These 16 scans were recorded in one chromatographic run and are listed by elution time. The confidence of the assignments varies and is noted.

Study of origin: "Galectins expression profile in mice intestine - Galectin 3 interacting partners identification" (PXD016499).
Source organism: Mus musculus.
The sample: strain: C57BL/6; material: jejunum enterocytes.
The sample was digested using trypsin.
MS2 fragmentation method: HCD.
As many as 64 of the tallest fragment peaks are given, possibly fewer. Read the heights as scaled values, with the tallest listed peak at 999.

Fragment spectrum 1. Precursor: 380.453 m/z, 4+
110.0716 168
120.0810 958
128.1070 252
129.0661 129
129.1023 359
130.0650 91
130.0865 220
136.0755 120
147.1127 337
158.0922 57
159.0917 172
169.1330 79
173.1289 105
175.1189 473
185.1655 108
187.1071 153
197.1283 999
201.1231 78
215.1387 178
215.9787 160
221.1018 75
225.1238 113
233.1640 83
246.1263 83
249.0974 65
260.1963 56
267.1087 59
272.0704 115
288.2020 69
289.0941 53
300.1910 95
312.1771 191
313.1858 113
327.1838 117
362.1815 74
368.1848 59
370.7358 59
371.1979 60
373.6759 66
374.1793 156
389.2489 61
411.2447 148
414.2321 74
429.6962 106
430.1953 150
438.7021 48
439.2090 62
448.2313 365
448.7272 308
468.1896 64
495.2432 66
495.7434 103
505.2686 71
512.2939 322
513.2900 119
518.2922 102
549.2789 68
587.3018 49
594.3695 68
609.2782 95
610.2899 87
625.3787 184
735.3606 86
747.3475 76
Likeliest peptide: (cam)-IKDIAWTEDSKR
Match probability: 35%
Labelled peaks: {"y(1)": 175.1189, "y(4)": 505.2686, "y(6)": 735.3606, "y(6)++": 368.1848, "b(3)": 414.2321, "y(1)-NH3": 158.0922, "immonium W": 159.0917}

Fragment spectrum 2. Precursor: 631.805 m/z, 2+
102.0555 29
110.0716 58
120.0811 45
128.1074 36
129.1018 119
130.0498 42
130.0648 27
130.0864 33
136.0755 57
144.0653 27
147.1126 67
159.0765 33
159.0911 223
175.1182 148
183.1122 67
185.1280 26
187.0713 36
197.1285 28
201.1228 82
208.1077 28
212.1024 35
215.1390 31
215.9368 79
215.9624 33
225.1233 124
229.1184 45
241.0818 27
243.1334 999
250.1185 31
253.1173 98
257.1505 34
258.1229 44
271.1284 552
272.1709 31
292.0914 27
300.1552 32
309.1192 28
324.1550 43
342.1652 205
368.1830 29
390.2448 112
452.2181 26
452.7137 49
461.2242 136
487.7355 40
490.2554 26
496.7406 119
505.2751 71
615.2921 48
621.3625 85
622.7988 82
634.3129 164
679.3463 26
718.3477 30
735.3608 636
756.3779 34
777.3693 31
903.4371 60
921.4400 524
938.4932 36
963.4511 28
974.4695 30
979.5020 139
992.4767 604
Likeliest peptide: (ac)-DIAWTEDSKR
Match probability: 45%
Labelled peaks: {"y(1)": 175.1182, "y(3)": 390.2448, "y(4)": 505.2751, "y(5)": 634.3129, "y(6)": 735.3608, "y(6)++": 368.1830, "y(7)": 921.4400, "y(7)++": 461.2242, "y(8)": 992.4767, "y(8)++": 496.7406, "b(2)": 271.1284, "b(3)": 342.1652, "y(7)-H2O": 903.4371, "y(7)-H2O++": 452.2181, "y(7)-NH3++": 452.7137, "y(8)-H2O": 974.4695, "y(8)-H2O++": 487.7355, "b(2)-H2O": 253.1173, "b(3)-H2O": 324.1550, "a(1)": 130.0498, "a(2)": 243.1334, "parent-H2O++": 622.7988, "IA internal": 185.1280, "AW internal": 258.1229, "immonium E": 102.0555, "immonium W": 159.0911}

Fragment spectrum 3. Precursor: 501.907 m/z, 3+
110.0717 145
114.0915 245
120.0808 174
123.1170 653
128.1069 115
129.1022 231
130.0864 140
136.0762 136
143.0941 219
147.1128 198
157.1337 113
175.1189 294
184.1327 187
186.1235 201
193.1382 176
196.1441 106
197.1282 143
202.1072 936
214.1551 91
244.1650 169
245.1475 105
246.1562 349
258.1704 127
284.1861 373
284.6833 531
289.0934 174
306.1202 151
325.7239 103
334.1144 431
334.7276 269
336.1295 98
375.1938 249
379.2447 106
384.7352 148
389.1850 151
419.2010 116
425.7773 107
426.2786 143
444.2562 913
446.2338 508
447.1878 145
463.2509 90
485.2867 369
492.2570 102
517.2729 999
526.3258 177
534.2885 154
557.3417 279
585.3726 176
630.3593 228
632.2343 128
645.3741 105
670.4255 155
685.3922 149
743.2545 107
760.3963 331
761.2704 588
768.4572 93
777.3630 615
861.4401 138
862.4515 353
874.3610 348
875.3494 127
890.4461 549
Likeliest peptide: (ac)-SSHYDELLAAEAR
Match probability: 65%
Labelled peaks: {"y(1)": 175.1189, "y(2)": 246.1562, "y(3)": 375.1938, "y(4)": 446.2338, "y(5)": 517.2729, "y(6)": 630.3593, "b(5)": 632.2343, "b(6)": 761.2704, "b(7)": 874.3610, "b(3)-H2O": 336.1295, "b(6)-H2O": 743.2545, "immonium H": 110.0717, "immonium Y": 136.0762}

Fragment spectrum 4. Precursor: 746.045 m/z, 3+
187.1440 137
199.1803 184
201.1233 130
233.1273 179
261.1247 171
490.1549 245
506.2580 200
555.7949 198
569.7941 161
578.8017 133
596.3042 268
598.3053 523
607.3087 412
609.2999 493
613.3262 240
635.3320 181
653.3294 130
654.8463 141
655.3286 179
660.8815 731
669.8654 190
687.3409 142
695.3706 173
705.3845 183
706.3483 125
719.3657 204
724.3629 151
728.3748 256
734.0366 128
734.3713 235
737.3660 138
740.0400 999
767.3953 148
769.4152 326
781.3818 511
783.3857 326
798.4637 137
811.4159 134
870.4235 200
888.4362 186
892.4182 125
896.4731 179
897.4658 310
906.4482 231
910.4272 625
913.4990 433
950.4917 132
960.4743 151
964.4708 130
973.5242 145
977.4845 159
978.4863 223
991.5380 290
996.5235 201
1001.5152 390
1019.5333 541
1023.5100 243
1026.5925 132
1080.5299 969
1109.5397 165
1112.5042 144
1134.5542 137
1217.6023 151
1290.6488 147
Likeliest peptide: W(ox)RYPSLSLHGIEGAFSGSGAK
Match probability: 35%
Labelled peaks: {"y(6)": 506.2580, "y(7)": 653.3294, "y(8)": 724.3629, "y(9)": 781.3818, "y(10)": 910.4272, "y(11)": 1023.5100, "y(12)": 1080.5299, "y(13)": 1217.6023, "y(13)++": 609.2999, "b(7)": 906.4482, "b(8)": 1019.5333, "b(9)++": 578.8017, "b(10)++": 607.3087, "b(12)++": 728.3748, "y(2)-NH3": 201.1233, "y(8)-H2O": 706.3483, "y(10)-H2O": 892.4182, "b(7)-H2O": 888.4362, "b(8)-H2O": 1001.5152, "b(9)-H2O++": 569.7941, "b(10)-H2O++": 598.3053, "b(11)-H2O++": 654.8463, "b(12)-H2O++": 719.3657, "a(8)": 991.5380, "parent-H2O+++": 740.0400, "YP-CO internal": 233.1273, "YP internal": 261.1247}

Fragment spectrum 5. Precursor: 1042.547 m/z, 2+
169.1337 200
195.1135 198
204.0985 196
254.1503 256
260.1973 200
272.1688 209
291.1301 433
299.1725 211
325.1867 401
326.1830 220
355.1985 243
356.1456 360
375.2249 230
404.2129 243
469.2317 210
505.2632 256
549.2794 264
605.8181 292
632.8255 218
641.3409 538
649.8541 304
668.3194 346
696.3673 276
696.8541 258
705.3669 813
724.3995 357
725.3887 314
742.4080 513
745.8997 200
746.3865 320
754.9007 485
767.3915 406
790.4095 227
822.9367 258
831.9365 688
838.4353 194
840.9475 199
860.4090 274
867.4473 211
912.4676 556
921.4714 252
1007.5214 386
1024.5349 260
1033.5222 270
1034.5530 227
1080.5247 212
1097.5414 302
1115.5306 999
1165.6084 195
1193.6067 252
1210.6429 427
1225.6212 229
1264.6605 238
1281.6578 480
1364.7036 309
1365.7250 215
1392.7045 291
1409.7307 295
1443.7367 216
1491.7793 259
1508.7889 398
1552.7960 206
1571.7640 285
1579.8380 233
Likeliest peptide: QSKPVTTPEEIAQVATISAN
Match probability: 99%
Explained intensity: 58%
Cleavages seen: 11 of 19
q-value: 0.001
Specificity: one end was not made by the enzyme
Labelled peaks: {"y(2)": 204.0985, "y(3)": 291.1301, "y(4)": 404.2129, "y(5)": 505.2632, "y(14)": 1443.7367, "b(7)": 742.4080, "b(10)": 1097.5414, "b(10)++": 549.2794, "b(11)": 1210.6429, "b(11)++": 605.8181, "b(12)": 1281.6578, "b(12)++": 641.3409, "b(13)": 1409.7307, "b(13)++": 705.3669, "b(14)": 1508.7889, "b(14)++": 754.9007, "b(15)": 1579.8380, "b(15)++": 790.4095, "b(16)++": 840.9475, "b(3)-H2O": 326.1830, "b(7)-H2O": 724.3995, "b(7)-NH3": 725.3887, "b(10)-NH3": 1080.5247, "b(11)-NH3": 1193.6067, "b(12)-NH3": 1264.6605, "b(12)-NH3++": 632.8255, "b(13)-NH3": 1392.7045, "b(13)-H2O++": 696.3673, "b(13)-NH3++": 696.8541, "b(14)-NH3": 1491.7793, "b(14)-H2O++": 745.8997, "b(14)-NH3++": 746.3865, "b(16)-H2O++": 831.9365, "AQV internal": 299.1725, "PEE internal": 356.1456, "PEEI internal": 469.2317}

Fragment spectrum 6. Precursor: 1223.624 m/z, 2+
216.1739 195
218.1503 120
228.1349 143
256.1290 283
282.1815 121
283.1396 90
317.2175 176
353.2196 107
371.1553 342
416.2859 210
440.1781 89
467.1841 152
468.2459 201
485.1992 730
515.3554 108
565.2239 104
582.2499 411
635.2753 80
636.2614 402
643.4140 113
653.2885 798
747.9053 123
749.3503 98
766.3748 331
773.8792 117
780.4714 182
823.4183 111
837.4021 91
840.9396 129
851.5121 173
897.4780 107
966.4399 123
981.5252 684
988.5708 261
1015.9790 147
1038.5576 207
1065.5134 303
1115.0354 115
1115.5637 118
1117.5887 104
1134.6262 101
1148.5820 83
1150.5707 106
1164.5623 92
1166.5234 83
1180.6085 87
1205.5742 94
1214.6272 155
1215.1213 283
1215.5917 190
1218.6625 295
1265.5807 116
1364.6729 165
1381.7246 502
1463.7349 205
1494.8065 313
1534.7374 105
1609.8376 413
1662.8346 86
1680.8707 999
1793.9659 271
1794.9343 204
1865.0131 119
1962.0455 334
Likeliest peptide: (fo)-NIDNPAIADIYTEHAHQVVVAK
Match probability: 85%
Explained intensity: 83%
Cleavages seen: 19 of 21
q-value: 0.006
Labelled peaks: {"y(2)": 218.1503, "y(3)": 317.2175, "y(4)": 416.2859, "y(5)": 515.3554, "y(6)": 643.4140, "y(7)": 780.4714, "y(8)": 851.5121, "y(9)": 988.5708, "y(11)": 1218.6625, "y(12)": 1381.7246, "y(13)": 1494.8065, "y(13)++": 747.9053, "y(14)": 1609.8376, "y(15)": 1680.8707, "y(15)++": 840.9396, "y(16)": 1793.9659, "y(16)++": 897.4780, "y(17)": 1865.0131, "y(18)": 1962.0455, "y(18)++": 981.5252, "y(19)++": 1038.5576, "b(2)": 256.1290, "b(3)": 371.1553, "b(4)": 485.1992, "b(5)": 582.2499, "b(6)": 653.2885, "b(7)": 766.3748, "b(8)": 837.4021, "b(10)": 1065.5134, "b(17)++": 966.4399, "b(18)++": 1015.9790, "b(20)++": 1115.0354, "b(21)++": 1150.5707, "b(4)-H2O": 467.1841, "b(5)-NH3": 565.2239, "b(6)-H2O": 635.2753, "b(6)-NH3": 636.2614, "b(7)-NH3": 749.3503, "a(2)": 228.1349, "parent-H2O++": 1214.6272, "parent-NH3++": 1215.1213, "PAI internal": 282.1815, "NPA internal": 283.1396, "PAIA internal": 353.2196, "PAIAD internal": 468.2459}

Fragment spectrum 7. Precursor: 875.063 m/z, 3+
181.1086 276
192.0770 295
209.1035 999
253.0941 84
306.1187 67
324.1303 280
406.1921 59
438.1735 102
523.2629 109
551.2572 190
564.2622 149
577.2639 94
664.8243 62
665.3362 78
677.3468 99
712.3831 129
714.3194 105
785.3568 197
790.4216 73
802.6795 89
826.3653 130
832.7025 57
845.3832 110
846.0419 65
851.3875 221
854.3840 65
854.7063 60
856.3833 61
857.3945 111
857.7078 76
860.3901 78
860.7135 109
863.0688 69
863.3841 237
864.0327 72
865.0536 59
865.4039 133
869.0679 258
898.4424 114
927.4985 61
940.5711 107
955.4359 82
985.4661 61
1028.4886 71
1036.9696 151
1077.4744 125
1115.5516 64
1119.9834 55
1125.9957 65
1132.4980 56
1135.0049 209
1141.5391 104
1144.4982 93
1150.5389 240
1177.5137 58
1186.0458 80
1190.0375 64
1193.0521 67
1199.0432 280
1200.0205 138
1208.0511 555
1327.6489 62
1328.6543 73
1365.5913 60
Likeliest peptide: AHDGGIYAISWSPDSTHLLSASGDK with a calcium ion in place of two protons (+37.947 Da) (unlocalised)
Match probability: 90%
Labelled peaks: {"y(4)": 406.1921, "y(6)": 564.2622, "y(7)": 677.3468, "y(8)": 790.4216, "y(9)": 927.4985, "y(11)": 1115.5516, "y(13)": 1365.5913, "y(16)++": 863.3841, "y(18)++": 955.4359, "y(19)++": 1036.9696, "y(22)++": 1150.5389, "y(23)++": 1208.0511, "y(24)+++": 851.3875, "b(2)": 209.1035, "b(3)": 324.1303, "b(5)": 438.1735, "b(6)": 551.2572, "b(7)": 714.3194, "b(8)": 785.3568, "b(9)": 898.4424, "b(10)": 985.4661, "y(22)-H2O++": 1141.5391, "y(23)-H2O++": 1199.0432, "b(3)-H2O": 306.1187, "a(2)": 181.1086, "a(6)": 523.2629, "parent-H2O+++": 869.0679, "HD internal": 253.0941}

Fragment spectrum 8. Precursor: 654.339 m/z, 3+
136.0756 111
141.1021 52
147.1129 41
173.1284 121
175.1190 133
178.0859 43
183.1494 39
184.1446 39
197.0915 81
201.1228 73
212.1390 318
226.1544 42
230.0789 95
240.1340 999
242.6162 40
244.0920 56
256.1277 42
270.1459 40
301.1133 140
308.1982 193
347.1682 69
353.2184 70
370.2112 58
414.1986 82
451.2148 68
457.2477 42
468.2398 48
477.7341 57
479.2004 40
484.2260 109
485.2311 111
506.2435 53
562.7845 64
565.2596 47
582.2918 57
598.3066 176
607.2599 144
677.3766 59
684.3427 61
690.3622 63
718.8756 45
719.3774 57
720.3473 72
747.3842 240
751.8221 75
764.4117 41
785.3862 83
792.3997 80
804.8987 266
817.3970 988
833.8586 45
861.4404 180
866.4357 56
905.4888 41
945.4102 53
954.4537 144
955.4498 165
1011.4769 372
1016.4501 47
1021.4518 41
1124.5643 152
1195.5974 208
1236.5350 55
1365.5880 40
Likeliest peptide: (+26)-VNIDGGAIALGHPLGASGC(cam)R
Match probability: 80%
Labelled peaks: {"y(1)": 175.1190, "y(4)": 479.2004, "y(6)": 607.2599, "y(7)": 720.3473, "y(8)": 817.3970, "y(9)": 954.4537, "y(9)++": 477.7341, "y(10)": 1011.4769, "y(10)++": 506.2435, "y(11)": 1124.5643, "y(11)++": 562.7845, "y(12)": 1195.5974, "y(12)++": 598.3066, "y(14)++": 690.3622, "y(15)++": 718.8756, "y(16)++": 747.3842, "y(17)++": 804.8987, "y(18)++": 861.4404, "b(2)": 240.1340, "b(3)": 353.2184, "b(4)": 468.2398, "b(6)": 582.2918, "b(4)-NH3": 451.2148, "b(6)-NH3": 565.2596, "a(2)": 212.1390, "DGG internal": 230.0789, "DGGA internal": 301.1133, "y(15)++ iso1": 719.3774, "y(9) iso1": 955.4498}

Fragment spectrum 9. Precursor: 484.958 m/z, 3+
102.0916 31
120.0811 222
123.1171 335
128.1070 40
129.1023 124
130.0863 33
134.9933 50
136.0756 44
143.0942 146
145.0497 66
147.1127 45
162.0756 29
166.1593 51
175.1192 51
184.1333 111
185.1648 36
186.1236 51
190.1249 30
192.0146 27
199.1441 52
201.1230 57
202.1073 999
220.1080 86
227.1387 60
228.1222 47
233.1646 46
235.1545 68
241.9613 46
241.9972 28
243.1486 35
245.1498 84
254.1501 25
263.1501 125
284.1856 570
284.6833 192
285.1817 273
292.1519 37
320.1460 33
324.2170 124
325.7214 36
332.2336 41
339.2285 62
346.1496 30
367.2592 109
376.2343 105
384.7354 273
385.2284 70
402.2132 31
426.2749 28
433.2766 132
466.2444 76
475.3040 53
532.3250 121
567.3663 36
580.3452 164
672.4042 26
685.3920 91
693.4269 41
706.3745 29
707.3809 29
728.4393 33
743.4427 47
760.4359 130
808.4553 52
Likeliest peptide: (+26)-VHLVGIDIFTGKK
Match probability: 90%
Explained intensity: 22%
Cleavages seen: 9 of 12
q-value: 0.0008
Labelled peaks: {"y(1)": 147.1127, "y(4)": 433.2766, "y(5)": 580.3452, "y(6)": 693.4269, "y(7)": 808.4553, "b(2)": 263.1501, "b(3)": 376.2343, "b(4)": 475.3040, "b(5)": 532.3250, "b(7)": 760.4359, "y(1)-H2O": 129.1023, "y(1)-NH3": 130.0863, "a(2)": 235.1545, "immonium F": 120.0811}

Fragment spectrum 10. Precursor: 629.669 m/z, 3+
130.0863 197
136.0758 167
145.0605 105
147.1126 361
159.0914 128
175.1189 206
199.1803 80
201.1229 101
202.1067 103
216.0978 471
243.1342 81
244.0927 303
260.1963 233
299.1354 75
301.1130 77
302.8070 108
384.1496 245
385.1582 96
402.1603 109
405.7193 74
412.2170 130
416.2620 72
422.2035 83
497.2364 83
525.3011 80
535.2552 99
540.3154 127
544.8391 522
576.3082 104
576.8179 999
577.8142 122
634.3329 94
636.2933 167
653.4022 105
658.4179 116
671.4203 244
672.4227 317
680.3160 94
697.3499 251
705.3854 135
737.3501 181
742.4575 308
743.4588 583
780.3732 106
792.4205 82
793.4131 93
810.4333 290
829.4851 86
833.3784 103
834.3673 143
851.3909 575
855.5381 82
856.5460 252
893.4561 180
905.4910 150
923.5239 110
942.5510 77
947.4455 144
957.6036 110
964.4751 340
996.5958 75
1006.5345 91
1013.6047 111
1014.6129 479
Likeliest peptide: (ac)-DLKPSNLLLNTTC(cam)DLK
Match probability: 85%
Explained intensity: 30%
Cleavages seen: 8 of 15
Labelled peaks: {"y(1)": 147.1126, "y(2)": 260.1963, "y(4)": 535.2552, "y(6)": 737.3501, "y(7)": 851.3909, "y(8)": 964.4751, "b(6)": 697.3499, "b(7)": 810.4333, "b(7)++": 405.7193, "b(8)": 923.5239, "y(1)-NH3": 130.0863, "y(7)-H2O": 833.3784, "y(7)-NH3": 834.3673, "y(8)-NH3": 947.4455, "b(7)-H2O": 792.4205, "b(7)-NH3": 793.4131, "a(2)": 243.1342, "PSN internal": 299.1354, "PSNL internal": 412.2170, "PSNLL internal": 525.3011}

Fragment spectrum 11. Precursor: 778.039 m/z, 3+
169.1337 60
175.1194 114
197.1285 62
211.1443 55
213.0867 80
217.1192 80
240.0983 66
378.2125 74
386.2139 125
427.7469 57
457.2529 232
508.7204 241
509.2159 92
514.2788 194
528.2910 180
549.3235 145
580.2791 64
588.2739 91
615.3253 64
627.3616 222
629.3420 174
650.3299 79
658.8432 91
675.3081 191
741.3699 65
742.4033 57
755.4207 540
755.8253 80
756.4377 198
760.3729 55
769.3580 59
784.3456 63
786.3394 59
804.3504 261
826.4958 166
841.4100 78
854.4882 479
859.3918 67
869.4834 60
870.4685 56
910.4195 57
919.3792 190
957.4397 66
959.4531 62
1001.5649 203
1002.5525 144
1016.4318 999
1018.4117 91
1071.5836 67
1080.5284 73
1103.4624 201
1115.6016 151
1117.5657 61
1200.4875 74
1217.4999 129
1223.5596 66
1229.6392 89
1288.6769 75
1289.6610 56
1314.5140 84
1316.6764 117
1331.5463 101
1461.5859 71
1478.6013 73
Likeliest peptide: (+26)-RSPFLQVFNNSPDESSYYR
Match probability: 70%
Labelled peaks: {"y(1)": 175.1194, "y(4)": 588.2739, "y(5)": 675.3081, "y(6)": 804.3504, "y(7)": 919.3792, "y(8)": 1016.4318, "y(8)++": 508.7204, "y(9)": 1103.4624, "y(10)": 1217.4999, "y(11)": 1331.5463, "y(12)": 1478.6013, "b(4)": 514.2788, "b(5)": 627.3616, "b(6)": 755.4207, "b(6)++": 378.2125, "b(7)": 854.4882, "b(7)++": 427.7469, "b(8)": 1001.5649, "b(9)": 1115.6016, "b(10)": 1229.6392, "b(10)++": 615.3253, "b(11)": 1316.6764, "b(11)++": 658.8432, "y(6)-H2O": 786.3394, "y(10)-NH3": 1200.4875, "y(11)-NH3": 1314.5140, "y(12)-NH3": 1461.5859, "b(11)-NH3++": 650.3299, "a(7)": 826.4958, "a(11)": 1288.6769, "PD internal": 213.0867}

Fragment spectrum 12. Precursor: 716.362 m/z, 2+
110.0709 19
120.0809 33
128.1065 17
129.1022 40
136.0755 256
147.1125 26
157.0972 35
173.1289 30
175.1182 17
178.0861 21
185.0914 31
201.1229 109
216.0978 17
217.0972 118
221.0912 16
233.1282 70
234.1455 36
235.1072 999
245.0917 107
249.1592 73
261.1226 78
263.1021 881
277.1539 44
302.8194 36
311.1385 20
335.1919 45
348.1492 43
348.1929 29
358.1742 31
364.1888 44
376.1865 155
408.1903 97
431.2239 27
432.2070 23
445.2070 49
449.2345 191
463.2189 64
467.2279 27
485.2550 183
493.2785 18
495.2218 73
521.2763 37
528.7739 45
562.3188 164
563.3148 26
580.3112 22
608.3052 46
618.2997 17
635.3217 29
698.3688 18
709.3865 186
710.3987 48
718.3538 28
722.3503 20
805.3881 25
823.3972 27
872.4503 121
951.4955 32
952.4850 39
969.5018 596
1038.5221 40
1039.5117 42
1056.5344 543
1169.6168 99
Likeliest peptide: (ac)-GYISPYFINTSK
Match probability: 80%
Labelled peaks: {"y(1)": 147.1125, "y(2)": 234.1455, "y(3)": 335.1919, "y(4)": 449.2345, "y(5)": 562.3188, "y(6)": 709.3865, "y(7)": 872.4503, "y(8)": 969.5018, "y(8)++": 485.2550, "y(9)": 1056.5344, "y(9)++": 528.7739, "y(10)": 1169.6168, "b(2)": 263.1021, "b(3)": 376.1865, "b(4)": 463.2189, "y(1)-H2O": 129.1022, "y(4)-H2O": 431.2239, "y(4)-NH3": 432.2070, "y(8)-H2O": 951.4955, "y(8)-NH3": 952.4850, "y(9)-H2O": 1038.5221, "y(9)-NH3": 1039.5117, "b(2)-H2O": 245.0917, "b(3)-H2O": 358.1742, "b(4)-H2O": 445.2070, "a(2)": 235.1072, "a(3)": 348.1929, "SP-CO internal": 157.0972, "IS-CO internal": 173.1289, "SP internal": 185.0914, "IS internal": 201.1229, "NT internal": 216.0978, "PY-CO internal": 233.1282, "YI-CO internal": 249.1592, "PY internal": 261.1226, "YI internal": 277.1539, "YF internal": 311.1385, "YIS internal": 364.1888, "PYF internal": 408.1903, "SPYF internal": 495.2218, "PYFI internal": 521.2763, "PYFIN internal": 635.3217, "immonium F": 120.0809, "immonium Y": 136.0755}

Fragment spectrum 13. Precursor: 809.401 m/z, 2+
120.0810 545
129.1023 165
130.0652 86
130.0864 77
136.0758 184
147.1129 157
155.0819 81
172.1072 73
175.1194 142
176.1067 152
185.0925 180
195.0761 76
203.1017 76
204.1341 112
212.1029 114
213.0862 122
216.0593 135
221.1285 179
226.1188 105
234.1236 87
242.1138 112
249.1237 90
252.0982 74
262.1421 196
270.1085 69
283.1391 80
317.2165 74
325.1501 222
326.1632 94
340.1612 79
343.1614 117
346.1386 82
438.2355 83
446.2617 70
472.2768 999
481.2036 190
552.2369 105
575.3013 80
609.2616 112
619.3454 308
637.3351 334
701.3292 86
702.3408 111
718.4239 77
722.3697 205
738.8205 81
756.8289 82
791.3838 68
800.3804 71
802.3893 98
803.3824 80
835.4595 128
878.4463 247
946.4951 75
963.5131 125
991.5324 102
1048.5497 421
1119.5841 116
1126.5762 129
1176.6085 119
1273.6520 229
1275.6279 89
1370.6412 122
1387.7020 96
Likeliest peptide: (ac)-STGGPGAGLC(cam)VFPLDK
Match probability: 85%
Explained intensity: 55%
Cleavages seen: 11 of 15
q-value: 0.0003
Labelled peaks: {"y(1)": 147.1129, "y(2)": 262.1421, "y(4)": 472.2768, "y(5)": 619.3454, "y(7)": 878.4463, "y(8)": 991.5324, "y(9)": 1048.5497, "y(10)": 1119.5841, "y(11)": 1176.6085, "y(12)": 1273.6520, "y(12)++": 637.3351, "y(14)": 1387.7020, "y(1)-H2O": 129.1023, "y(1)-NH3": 130.0864, "b(2)-H2O": 213.0862, "b(3)-H2O": 270.1085, "b(6)-H2O": 481.2036, "b(7)-H2O": 552.2369, "b(8)-H2O": 609.2616, "a(2)": 203.1017, "GP internal": 155.0819, "GGP internal": 212.1029, "PGA internal": 226.1188, "GPGA internal": 283.1391, "immonium F": 120.0810}

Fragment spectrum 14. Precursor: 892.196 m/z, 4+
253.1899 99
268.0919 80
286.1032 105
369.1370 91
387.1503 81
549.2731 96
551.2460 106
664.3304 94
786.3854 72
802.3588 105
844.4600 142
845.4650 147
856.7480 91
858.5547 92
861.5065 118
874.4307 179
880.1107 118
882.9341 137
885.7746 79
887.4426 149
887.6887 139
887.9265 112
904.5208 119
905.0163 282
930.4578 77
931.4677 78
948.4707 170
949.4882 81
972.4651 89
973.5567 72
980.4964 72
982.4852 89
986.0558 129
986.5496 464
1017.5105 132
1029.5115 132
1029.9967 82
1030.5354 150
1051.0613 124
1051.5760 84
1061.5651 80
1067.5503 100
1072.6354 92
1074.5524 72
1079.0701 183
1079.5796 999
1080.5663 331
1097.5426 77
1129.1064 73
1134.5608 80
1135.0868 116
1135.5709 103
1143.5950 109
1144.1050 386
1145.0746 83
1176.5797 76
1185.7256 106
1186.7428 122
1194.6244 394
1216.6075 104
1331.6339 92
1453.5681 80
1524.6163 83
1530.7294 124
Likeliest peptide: not identified

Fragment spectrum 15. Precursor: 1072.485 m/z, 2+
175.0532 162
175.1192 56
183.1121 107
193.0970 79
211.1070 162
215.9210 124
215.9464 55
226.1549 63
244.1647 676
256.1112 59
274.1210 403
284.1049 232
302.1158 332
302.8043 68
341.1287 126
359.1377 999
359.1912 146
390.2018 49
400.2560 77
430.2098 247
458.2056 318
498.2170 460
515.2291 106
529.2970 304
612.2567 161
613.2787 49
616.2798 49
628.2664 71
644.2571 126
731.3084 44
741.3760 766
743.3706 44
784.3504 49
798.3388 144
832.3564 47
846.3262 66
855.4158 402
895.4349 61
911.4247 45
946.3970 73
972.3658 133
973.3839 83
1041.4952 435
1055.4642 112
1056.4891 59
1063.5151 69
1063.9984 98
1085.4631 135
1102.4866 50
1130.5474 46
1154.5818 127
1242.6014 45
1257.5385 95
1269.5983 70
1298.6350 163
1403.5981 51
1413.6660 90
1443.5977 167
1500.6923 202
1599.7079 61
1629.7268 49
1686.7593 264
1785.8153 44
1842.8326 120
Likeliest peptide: (ac)-C(cam)VGVGESDGSIWNPDGIDPK
Match probability: 75%
Labelled peaks: {"y(2)": 244.1647, "y(3)": 359.1912, "y(5)": 529.2970, "y(7)": 741.3760, "y(8)": 855.4158, "y(9)": 1041.4952, "y(10)": 1154.5818, "y(12)": 1298.6350, "y(13)": 1413.6660, "y(14)": 1500.6923, "y(15)": 1629.7268, "y(16)": 1686.7593, "y(17)": 1785.8153, "y(18)": 1842.8326, "b(2)": 302.1158, "b(3)": 359.1377, "b(4)": 458.2056, "b(5)": 515.2291, "b(7)": 731.3084, "b(8)": 846.3262, "b(13)": 1403.5981, "y(2)-H2O": 226.1549, "b(2)-H2O": 284.1049, "b(3)-H2O": 341.1287, "b(10)-H2O": 972.3658, "b(11)-H2O": 1085.4631, "a(1)": 175.0532, "a(2)": 274.1210, "a(4)": 430.2098, "PDGID internal": 498.2170}

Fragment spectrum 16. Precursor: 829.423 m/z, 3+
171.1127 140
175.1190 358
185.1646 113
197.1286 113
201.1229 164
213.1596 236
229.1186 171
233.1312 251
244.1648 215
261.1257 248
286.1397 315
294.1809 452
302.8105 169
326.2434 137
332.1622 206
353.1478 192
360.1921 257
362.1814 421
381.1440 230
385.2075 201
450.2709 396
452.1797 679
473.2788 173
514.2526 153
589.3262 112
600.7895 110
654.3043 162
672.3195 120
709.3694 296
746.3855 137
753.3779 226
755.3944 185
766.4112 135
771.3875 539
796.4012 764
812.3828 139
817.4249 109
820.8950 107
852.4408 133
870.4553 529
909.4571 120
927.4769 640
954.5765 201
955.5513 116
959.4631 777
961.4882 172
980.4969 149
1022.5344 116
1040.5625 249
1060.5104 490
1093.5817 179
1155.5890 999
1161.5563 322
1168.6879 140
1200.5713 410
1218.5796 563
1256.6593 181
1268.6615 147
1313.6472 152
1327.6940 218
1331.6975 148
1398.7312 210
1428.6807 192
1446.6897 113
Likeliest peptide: (ac)-KEDVGTVVGIDLGTTYSC(cam)VGVFK
Match probability: 90%
Explained intensity: 61%
Cleavages seen: 18 of 22
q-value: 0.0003
Labelled peaks: {"y(2)": 294.1809, "y(3)++": 197.1286, "y(4)": 450.2709, "y(6)": 709.3694, "y(7)": 796.4012, "y(8)": 959.4631, "y(9)": 1060.5104, "y(10)": 1161.5563, "y(11)": 1218.5796, "y(13)": 1446.6897, "b(1)": 171.1127, "b(4)": 514.2526, "b(5)++": 286.1397, "b(6)": 672.3195, "b(7)": 771.3875, "b(8)": 870.4553, "b(9)": 927.4769, "b(10)": 1040.5625, "b(11)": 1155.5890, "b(12)": 1268.6615, "y(11)-H2O": 1200.5713, "y(11)-H2O++": 600.7895, "y(12)-H2O": 1313.6472, "y(13)-H2O": 1428.6807, "b(6)-H2O": 654.3043, "b(7)-H2O": 753.3779, "b(8)-H2O": 852.4408, "b(15)-H2O++": 755.3944, "TV internal": 201.1229, "ID internal": 229.1186, "VGID internal": 385.2075}